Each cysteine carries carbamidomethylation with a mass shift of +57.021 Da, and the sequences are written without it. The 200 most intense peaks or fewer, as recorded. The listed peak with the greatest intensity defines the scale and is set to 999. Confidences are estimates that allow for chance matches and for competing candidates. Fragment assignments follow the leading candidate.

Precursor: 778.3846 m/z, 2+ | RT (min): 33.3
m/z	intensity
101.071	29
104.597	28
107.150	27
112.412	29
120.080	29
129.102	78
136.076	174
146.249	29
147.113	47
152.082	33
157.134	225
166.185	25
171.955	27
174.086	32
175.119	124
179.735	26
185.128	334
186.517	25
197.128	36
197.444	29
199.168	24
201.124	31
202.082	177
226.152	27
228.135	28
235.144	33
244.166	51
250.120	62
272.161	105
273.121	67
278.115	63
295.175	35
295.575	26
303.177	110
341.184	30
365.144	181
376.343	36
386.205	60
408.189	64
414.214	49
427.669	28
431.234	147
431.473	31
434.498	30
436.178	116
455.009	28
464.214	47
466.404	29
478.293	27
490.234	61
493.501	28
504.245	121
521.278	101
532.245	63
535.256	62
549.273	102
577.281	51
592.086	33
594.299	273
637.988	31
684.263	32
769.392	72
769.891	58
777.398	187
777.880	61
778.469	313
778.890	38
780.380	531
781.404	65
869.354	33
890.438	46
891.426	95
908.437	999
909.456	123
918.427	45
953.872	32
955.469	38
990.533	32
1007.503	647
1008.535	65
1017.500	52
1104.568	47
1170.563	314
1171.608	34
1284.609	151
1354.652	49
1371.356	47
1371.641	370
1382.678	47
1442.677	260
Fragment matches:
immonium Q	101.07
immonium Y	136.08
a2	157.13
internal SN-28	174.09
y1	175.12
b2	185.13
internal SN	202.08
internal VQ	228.14
a3	244.17
internal NY-28	250.12
b3	272.16
internal ASN	273.12
internal NY	278.12
y2	303.18
internal SNY	365.14
b4	386.21
y3-17	414.21
y3	431.23
internal SNYV	464.21
b5-17	532.25
b5	549.27
y4	594.30
y5	780.38
y6	908.44
y7	1007.50
y8	1170.56
y9	1284.61
y10	1371.64
y11	1442.68
ID: IASNYVQWYQQR
Confidence: very strong, 99%
Formula: C71H102N20O20 | Calculated mass: 1554.7579 Da | Error: -2.1 ppm | Bonds covered: 11 of 11 | Taxon: Homo sapiens | Measured neutral mass: 1554.755 Da

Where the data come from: Sample: Homo sapiens. For these spectra the fragmentation method was HCD.